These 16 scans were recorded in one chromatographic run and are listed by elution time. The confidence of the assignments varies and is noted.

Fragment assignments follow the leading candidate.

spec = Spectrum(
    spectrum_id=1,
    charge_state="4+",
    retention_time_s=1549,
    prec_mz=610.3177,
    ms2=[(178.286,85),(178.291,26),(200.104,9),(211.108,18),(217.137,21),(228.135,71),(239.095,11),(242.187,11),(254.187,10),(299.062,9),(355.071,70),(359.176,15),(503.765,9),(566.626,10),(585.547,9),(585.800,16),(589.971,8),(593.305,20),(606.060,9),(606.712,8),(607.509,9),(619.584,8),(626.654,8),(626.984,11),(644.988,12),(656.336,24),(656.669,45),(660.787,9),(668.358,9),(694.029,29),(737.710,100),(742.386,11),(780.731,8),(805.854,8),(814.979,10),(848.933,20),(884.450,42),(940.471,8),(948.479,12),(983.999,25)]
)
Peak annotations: int(AQ) (200.104); b2-NH3 (211.108); b2 (228.135); b3 (359.176); y10++ (503.765); y22++++ (585.547); y22++++ M+1 (585.800); y17+++ (589.971); parent-NH3++++ (606.060); y19+++ (656.336); y19+++ M+1 (656.669); y13-H2O++ (668.358); y20+++ (694.029); y21+++ (737.710); y16++ (848.933); y17++ (884.450); y18++ (948.479); y19++ (983.999)
Peptide call: VQMLAQAAE[Methyl]EHPLHGGTGIAHTR
P(correct): 20%
Alternatives: VQMLAQAAEE[Methyl]HPLHGGTGIAHTR, probability 20%; anything else, probability 60%
These differ only in where the modification sits.

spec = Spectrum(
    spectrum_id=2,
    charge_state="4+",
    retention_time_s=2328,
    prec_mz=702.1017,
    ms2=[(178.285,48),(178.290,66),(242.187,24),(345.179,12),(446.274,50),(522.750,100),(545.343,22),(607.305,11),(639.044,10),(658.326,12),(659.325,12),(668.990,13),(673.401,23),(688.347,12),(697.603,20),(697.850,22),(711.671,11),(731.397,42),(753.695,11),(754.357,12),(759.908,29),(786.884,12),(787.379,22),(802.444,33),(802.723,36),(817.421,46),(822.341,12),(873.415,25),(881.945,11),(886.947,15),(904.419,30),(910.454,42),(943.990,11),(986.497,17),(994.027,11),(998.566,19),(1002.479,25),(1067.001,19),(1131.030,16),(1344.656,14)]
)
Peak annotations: y4 (446.274); y5 (545.343); y17+++ (607.305); y6 (673.401); parent-H2O++++ (697.603); parent-NH3++++ (697.850); b20+++ (711.671); y13++ (731.397); b21+++ (754.357); y14++ (759.908); b22+++ (787.379); y7 (802.444); y15++ (817.421); b8 (873.415); y16++ (881.945); b17++ (904.419); y17++ (910.454); b9 (986.497); y9 (998.566); b19++ (1002.479); b20++ (1067.001); b21++ (1131.030); y25-H2O++ (1344.656)
Peptide call: VYTHDSIGLGEDGPTHQPVEQVASLR
P(correct): 90%

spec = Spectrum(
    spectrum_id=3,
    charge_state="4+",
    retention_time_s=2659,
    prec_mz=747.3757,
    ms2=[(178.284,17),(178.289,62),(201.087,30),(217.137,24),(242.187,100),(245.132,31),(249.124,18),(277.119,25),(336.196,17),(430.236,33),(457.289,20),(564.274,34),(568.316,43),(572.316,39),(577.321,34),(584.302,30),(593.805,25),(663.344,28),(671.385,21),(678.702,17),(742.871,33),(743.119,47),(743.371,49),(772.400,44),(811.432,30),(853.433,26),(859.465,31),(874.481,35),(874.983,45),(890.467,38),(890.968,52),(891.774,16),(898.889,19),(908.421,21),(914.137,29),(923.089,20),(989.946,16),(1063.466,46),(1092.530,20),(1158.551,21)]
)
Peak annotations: b2 (201.087); y6++ (336.196); y4 (457.289); y5 (572.316); y6 (671.385); parent-NH3++++ (742.871); parent-NH3++++ M+1 (743.119); parent-NH3++++ M+2 (743.371); y14++ (772.400); b20++ (1092.530)
Peptide call: AELDPDKTVMDNLAEGKQEVMVN[Deamidated]GKPR at M+1
P(correct): 30%
Alternatives: anything else, probability 70%

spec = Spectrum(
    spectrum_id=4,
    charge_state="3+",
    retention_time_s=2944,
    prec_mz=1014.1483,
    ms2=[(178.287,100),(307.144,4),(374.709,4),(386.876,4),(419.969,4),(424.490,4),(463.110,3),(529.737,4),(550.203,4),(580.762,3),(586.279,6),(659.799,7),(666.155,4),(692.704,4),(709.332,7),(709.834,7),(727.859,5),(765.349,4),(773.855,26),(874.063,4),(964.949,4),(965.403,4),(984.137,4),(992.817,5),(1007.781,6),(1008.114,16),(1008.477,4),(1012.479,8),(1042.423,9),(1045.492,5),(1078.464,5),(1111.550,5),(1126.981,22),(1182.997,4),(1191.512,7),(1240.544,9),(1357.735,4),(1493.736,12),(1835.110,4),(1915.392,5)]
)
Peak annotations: y2 (307.144); b9++ (529.737); b10++ (586.279); b11++ (659.799); b12++ (709.332); b12++ M+1 (709.834); b13++ (773.855); b17++ (964.949); y9 (1012.479); y10 (1111.550); y14 (1493.736)
Peptide call: RFDETGHSQIM[Oxidation]VEPVADVTAYGVVDC[Carbamidomethyl]K at M+1
P(correct): 90%

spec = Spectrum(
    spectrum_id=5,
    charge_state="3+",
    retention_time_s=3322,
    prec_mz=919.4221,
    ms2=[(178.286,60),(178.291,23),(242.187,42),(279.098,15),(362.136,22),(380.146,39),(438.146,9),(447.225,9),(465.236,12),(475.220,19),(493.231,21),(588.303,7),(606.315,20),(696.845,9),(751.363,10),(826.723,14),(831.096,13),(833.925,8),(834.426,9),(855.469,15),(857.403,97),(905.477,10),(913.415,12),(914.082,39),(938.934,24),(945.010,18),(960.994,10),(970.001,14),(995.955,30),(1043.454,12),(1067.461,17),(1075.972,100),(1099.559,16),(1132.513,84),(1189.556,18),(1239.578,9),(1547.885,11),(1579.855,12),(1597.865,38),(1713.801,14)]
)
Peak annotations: b2 (279.098); b3-H2O (362.136); b3 (380.146); int(C[Carbamidomethyl]NY) (438.146); a4 (465.236); b4-H2O (475.220); b4 (493.231); b5-H2O (588.303); b5 (606.315); y15++ (751.363); y23+++ (826.723); y17++ (857.403); y9 (905.477); parent-H2O+++ (913.415); y18++ (938.934); y19++ (995.955); b8 (1043.454); y20-NH3++ (1067.461); y20++ (1075.972); y11 (1099.559); y21++ (1132.513); y23++ (1239.578); y17 (1713.801)
Peptide call: YDTIIC[Carbamidomethyl]NYPN[Deamidated]GDMVGHTGVMEAAVK
P(correct): 85%
Alternatives: anything else, probability 15%

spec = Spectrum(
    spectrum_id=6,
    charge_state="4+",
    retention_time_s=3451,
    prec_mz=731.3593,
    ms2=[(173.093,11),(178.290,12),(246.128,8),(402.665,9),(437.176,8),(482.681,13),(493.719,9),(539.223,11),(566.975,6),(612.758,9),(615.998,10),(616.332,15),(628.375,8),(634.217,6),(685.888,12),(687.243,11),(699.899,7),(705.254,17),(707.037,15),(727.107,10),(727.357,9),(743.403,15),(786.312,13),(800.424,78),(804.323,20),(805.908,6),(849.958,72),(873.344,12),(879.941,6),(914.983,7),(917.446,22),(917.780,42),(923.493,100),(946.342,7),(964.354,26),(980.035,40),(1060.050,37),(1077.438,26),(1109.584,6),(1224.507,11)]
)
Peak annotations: b2 (173.093); y15+++ (566.975); y16+++ (615.998); y16+++ M+1 (616.332); y11++ (628.375); b6 (634.217); y12++ (685.888); b7-H2O (687.243); b7 (705.254); y18+++ (707.037); parent-NH3++++ (727.107); parent-NH3++++ M+1 (727.357); y13++ (743.403); b8-H2O (786.312); y14++ (800.424); b8 (804.323); y15++ (849.958); y16-NH3++ (914.983); y24+++ (917.446); y24+++ M+1 (917.780); y16++ (923.493); b9-H2O (946.342); b9 (964.354); y17++ (980.035); y18++ (1060.050); b10 (1077.438); y19++ (1109.584); b11 (1224.507)
Peptide call: TAN[Deamidated]GC[Carbamidomethyl]EAVC[Carbamidomethyl]IFVNDDGSRPVLEELKK
P(correct): 85%
Alternatives: anything else, probability 15%

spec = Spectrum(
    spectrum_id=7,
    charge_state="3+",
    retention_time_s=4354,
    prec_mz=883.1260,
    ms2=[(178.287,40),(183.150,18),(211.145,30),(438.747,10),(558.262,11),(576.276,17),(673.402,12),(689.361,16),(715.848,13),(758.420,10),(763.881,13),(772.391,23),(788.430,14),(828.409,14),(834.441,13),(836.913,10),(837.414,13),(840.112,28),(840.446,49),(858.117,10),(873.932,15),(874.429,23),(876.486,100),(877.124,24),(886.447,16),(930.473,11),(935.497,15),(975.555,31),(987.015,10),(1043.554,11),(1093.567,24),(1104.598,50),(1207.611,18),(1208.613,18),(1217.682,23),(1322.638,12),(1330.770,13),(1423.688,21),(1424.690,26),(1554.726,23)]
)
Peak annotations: y6++ (438.747); y6 (876.486); parent-H2O+++ (877.124); y7 (975.555); y8 (1104.598); y9 (1217.682); y10 (1330.770)
Peptide call: SGLMVGLGETNEEIIEVM[Oxidation]R[Methyl]DLRR
P(correct): 15%
Alternatives: SGLMVGLGETNEEIIEVM[Oxidation]RDLR[Methyl]R, probability 15%; SGLMVGLGETNEEIIEVM[Oxidation]RD[Methyl]LRR, probability 10%; anything else, probability 60%
These differ only in where the modification sits.

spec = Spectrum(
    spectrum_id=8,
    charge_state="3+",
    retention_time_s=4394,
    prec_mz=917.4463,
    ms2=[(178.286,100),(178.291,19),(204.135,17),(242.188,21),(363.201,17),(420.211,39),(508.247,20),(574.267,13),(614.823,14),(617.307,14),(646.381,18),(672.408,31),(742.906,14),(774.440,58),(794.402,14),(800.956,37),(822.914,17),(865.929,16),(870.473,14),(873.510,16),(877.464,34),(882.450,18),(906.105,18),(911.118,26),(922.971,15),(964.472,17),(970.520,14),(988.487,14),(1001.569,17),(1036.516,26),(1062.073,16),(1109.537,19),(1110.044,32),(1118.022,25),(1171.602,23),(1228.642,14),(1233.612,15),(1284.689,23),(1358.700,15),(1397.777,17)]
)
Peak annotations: y2 (204.135); y4 (420.211); b6 (574.267); y6 (646.381); y8 (774.440); y18++ (865.929); y9 (873.510); y10 (1001.569); y14 (1358.700)
Peptide call: ATGMNVNAM[Oxidation]LSGPMGGDQQVGALISEGK at M+1
P(correct): 65%
Alternatives: ATGMNVNAMLSGPM[Oxidation]GGDQQVGALISEGK at M+1, probability 15%; ATGM[Oxidation]NVNAMLSGPMGGDQQVGALISEGK at M+1, probability 5%
These differ only in where the modification sits.

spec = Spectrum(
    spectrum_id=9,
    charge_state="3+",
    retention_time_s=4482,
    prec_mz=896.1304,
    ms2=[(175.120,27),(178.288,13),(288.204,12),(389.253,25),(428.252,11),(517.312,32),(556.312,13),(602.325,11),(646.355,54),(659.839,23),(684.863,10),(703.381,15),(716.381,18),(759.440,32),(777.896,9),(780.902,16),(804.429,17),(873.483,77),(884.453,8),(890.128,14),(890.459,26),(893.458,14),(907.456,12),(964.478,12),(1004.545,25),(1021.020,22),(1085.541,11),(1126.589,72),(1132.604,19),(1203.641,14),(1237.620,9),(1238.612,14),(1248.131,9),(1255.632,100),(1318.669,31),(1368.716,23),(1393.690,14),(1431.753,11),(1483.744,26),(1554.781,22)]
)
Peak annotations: y1 (175.120); y2 (288.204); y3 (389.253); b4 (428.252); y4 (517.312); b5 (556.312); b11++ (602.325); y5 (646.355); b12++ (659.839); y12++ (684.863); b6 (703.381); b13++ (716.381); y6 (759.440); y14++ (777.896); b14++ (780.902); b7 (804.429); y7 (873.483); parent-H2O+++ (890.128); parent-NH3+++ (890.459); b17++ (907.456); b18++ (964.478); b9 (1004.545); b19++ (1021.020); b20++ (1085.541); y10 (1126.589); b10 (1132.604); b11 (1203.641); y11-H2O (1237.620); y11-NH3 (1238.612); b23-NH3++ (1248.131); y11 (1255.632); b12 (1318.669); y12 (1368.716); b13 (1431.753); y13 (1483.744); y14 (1554.781)
Peptide call: DKLAQFTSLQADLEN[Ammonia-loss]GVNLEQTIR
P(correct): 70%
Alternatives: anything else, probability 30%

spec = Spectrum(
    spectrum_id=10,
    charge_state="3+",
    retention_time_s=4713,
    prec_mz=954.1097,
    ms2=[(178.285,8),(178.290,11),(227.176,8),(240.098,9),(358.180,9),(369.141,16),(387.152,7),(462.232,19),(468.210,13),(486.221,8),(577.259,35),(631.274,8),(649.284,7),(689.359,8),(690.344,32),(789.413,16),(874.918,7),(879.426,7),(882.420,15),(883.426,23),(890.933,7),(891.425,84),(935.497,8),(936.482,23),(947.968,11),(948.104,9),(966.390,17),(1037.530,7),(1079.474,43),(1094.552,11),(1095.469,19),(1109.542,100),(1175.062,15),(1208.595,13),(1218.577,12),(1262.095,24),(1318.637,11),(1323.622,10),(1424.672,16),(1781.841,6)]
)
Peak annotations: b2-H2O (240.098); int(PLM[Oxidation]) (358.180); b3-H2O (369.141); b3 (387.152); y4 (462.232); b4-H2O (468.210); b4 (486.221); y5 (577.259); b5-H2O (631.274); b5 (649.284); y6 (690.344); y7 (789.413); y16-H2O++ (882.420); y16++ (891.425); y8 (936.482); y17++ (947.968); parent-H2O+++ (948.104); b8 (966.390); y9 (1037.530); b9 (1079.474); y10 (1094.552); y11 (1208.595); y12 (1323.622); y13 (1424.672); y16 (1781.841)
Peptide call: EQEVYMGEIPLM[Oxidation]TDNGTFVIN[Deamidated]GTER
P(correct): 99%

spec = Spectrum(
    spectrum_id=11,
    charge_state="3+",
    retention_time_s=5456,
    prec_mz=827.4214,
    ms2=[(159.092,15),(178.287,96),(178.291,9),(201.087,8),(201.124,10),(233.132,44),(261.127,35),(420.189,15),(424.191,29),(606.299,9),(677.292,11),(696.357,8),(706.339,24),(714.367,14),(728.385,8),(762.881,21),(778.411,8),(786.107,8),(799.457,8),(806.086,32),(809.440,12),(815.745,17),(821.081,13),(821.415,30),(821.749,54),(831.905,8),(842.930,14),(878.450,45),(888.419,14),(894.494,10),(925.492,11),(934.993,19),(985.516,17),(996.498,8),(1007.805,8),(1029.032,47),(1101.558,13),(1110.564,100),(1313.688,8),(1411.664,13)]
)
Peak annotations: int(AE) (201.087); int(LS) (201.124); a2 (233.132); b2 (261.127); y3 (420.189); b3 (424.191); y14++ (778.411); parent-CH4SO+++ (806.086); parent-H2O+++ (821.415); parent-NH3+++ (821.749); y15++ (842.930); y16++ (878.450); y8 (925.492); y17++ (934.993); y18++ (985.516); y19++ (1029.032); y20-H2O++ (1101.558); y20++ (1110.564); y12 (1313.688)
Peptide call: M[Oxidation]IYSTLAEELSTTVHALALHTY
P(correct): 90%

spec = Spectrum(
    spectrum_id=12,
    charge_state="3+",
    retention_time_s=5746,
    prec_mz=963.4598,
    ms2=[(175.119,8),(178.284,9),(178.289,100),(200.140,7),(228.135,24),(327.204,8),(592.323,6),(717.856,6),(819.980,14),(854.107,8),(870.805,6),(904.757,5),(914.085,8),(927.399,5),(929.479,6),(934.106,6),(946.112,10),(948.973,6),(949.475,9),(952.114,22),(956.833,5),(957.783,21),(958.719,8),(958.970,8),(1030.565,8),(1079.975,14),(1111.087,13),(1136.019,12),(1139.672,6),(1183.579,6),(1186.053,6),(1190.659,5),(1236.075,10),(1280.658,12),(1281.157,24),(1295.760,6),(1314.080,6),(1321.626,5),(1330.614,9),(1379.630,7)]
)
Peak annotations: y1 (175.119); a2 (200.140); b2 (228.135); y19++ (1136.019); y21++ (1236.075)
Peptide call: NLGMTVIC[Carbamidomethyl]DDNMMIEGIFTDGDLRR at M+2
P(correct): 60%
Alternatives: anything else, probability 40%

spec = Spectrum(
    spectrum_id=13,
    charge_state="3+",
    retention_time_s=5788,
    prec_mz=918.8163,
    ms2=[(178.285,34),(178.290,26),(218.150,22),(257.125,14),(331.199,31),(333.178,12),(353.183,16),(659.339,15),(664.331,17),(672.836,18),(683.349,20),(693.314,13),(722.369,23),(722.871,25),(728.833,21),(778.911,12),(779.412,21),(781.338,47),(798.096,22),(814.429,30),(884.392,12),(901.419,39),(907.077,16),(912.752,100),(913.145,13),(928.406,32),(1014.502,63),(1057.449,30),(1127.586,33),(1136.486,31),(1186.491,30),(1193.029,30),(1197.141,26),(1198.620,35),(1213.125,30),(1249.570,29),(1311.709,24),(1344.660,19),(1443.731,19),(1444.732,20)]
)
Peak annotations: y3 (331.199); b13++ (672.836); y7 (683.349); b14++ (722.369); b14++ M+1 (722.871); b15++ (778.911); b15++ M+1 (779.412); b16++ (814.429); y8-NH3 (884.392); y8 (901.419); parent-NH3+++ (913.145); y9 (1014.502); y10 (1127.586); y11 (1198.620); y12 (1311.709); b13 (1344.660); b14 (1443.731); b14 M+1 (1444.732)
Peptide call: FAGSPLGHEFTSLVLALLW[Dioxidation]TGGHPSK
P(correct): 40%
Alternatives: anything else, probability 60%

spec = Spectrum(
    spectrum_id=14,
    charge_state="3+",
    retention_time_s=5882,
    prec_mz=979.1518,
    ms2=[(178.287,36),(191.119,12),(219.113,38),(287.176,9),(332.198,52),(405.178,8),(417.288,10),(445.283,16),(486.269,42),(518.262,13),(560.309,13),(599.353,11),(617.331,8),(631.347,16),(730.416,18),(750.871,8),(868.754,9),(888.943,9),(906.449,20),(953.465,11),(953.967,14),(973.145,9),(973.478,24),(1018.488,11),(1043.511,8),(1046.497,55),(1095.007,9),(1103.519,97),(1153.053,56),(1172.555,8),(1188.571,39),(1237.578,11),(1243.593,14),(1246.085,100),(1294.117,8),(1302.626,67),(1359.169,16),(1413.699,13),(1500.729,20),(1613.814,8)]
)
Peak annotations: a2 (191.119); b2 (219.113); b3 (332.198); a4 (417.288); b4 (445.283); y4 (486.269); b5 (560.309); y5 (599.353); b6 (631.347); b7 (730.416); y13++ (750.871); y23+++ (868.754); y15++ (888.943); y24+++ (906.449); y16++ (953.465); y16++ M+1 (953.967); parent-H2O+++ (973.145); parent-NH3+++ (973.478); y8 (1043.511); y18++ (1046.497); y19-NH3++ (1095.007); y19++ (1103.519); y20++ (1153.053); y9 (1172.555); y21++ (1188.571); y22-NH3++ (1237.578); y10 (1243.593); y22++ (1246.085); y23-NH3++ (1294.117); y23++ (1302.626); y24++ (1359.169); y12 (1413.699); y13 (1500.729); y14 (1613.814)
Peptide call: FAIIDAVNGEEYLSGLAEC[Carbamidomethyl]FHLPE[Methyl]AR
P(correct): 80%
Alternatives: anything else, probability 20%

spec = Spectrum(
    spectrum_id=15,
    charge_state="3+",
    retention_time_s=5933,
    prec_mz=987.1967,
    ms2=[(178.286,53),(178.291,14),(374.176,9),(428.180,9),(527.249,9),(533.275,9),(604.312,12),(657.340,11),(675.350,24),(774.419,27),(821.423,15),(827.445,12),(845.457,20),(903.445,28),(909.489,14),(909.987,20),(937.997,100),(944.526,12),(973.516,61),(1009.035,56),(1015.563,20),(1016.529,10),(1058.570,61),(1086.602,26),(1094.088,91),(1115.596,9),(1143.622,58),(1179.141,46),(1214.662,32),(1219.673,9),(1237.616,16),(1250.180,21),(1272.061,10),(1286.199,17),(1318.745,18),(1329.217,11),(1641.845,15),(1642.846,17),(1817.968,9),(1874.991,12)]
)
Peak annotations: y14++ (821.423); y7 (903.445); y8 (1016.529); y9 (1115.596); y10 (1214.662); b12 (1219.673); b13 (1318.745); y14 (1641.845); y14 M+1 (1642.846)
Peptide call: NILSPANGEPIIVPSQDVVLGLYYMTR
P(correct): 60%
Alternatives: anything else, probability 40%

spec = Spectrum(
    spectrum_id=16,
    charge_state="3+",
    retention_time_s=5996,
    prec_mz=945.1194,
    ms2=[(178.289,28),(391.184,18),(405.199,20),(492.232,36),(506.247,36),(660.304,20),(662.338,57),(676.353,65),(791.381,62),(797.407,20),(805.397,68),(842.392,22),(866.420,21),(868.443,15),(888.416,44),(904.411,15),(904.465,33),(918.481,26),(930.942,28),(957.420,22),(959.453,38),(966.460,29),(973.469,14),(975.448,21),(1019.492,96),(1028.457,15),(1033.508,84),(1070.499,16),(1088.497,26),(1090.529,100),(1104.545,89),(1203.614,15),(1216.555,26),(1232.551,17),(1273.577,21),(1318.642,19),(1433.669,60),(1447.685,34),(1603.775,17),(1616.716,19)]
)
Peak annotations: y3 (391.184); y4 (492.232); b6 (660.304); y6 (662.338); y7 (791.381); b8 (888.416); y8 (904.465); b9 (959.453); y18++ (973.469); y9 (1019.492); b10 (1088.497); y10 (1090.529); y11 (1203.614); b11 (1216.555); b12 (1273.577); y12 (1318.642); y13 (1447.685)
Peptide call: GVC[Carbamidomethyl]TLEDLAEQGID[Methyl]DLADIEGLTDEK
P(correct): 60%
Alternatives: GVC[Carbamidomethyl]TLEDLAE[Methyl]QGIDDLADIEGLTDEK, probability 10%; anything else, probability 30%
These differ only in where the modification sits.

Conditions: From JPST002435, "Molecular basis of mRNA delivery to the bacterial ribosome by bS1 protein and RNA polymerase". The specimen is from Escherichia coli. Whole-cell cross-linking of E. coli, RpoB pull-down, digestion, peptide size-exclusion chromatography fractionation; LC-MS/MS on Orbitrap Fusion Lumos. Experimental condition: fraction: peptide SEC fraction 7. The digest was prepared with trypsin. Fragmentation by HCD; spectra measured on Orbitrap Fusion Lumos.